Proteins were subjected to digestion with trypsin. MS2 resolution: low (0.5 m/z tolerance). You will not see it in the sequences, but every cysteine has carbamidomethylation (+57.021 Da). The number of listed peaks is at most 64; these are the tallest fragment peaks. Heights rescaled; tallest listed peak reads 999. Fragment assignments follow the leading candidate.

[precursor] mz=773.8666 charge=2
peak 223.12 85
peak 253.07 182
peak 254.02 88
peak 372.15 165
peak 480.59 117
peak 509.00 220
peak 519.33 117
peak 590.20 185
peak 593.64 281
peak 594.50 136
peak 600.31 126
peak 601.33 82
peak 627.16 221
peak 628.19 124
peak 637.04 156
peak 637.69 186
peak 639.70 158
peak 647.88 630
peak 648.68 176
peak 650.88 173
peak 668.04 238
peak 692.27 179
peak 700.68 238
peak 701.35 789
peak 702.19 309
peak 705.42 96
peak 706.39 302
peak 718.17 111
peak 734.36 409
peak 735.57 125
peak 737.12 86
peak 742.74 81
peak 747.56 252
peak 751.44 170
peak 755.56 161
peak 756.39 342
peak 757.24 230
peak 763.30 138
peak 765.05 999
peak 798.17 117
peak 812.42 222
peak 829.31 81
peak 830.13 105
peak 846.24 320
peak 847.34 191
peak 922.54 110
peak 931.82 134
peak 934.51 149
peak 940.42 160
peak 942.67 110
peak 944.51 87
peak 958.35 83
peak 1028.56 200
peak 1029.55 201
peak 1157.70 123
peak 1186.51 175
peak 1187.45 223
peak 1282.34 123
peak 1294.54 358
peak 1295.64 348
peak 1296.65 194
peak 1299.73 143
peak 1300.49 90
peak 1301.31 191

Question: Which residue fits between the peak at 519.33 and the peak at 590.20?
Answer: The gap amounts to 70.87; the matching residue is alanine (A) at residue mass 71.04.

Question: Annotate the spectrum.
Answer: 701.35: y6, 1028.56: y9, 1157.70: y10, 1294.54: y11, 647.88: y11++, 705.42: y12++, 253.07: b2, 519.33: b4, 590.20: b5, 718.17: b6, 846.24: b7, 1186.51: b10, 812.42: y7-NH3, 940.42: y8-NH3, 372.15: b3-H2O, 829.31: y7 or b7-NH3, 765.05: prec-H2O++, 702.19: y6 iso1, 847.34: b7 iso1, 1295.64: y11 iso1

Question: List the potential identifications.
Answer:
  HDHEAQQPQDITK: 99%

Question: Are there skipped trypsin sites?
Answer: The peptide contains none.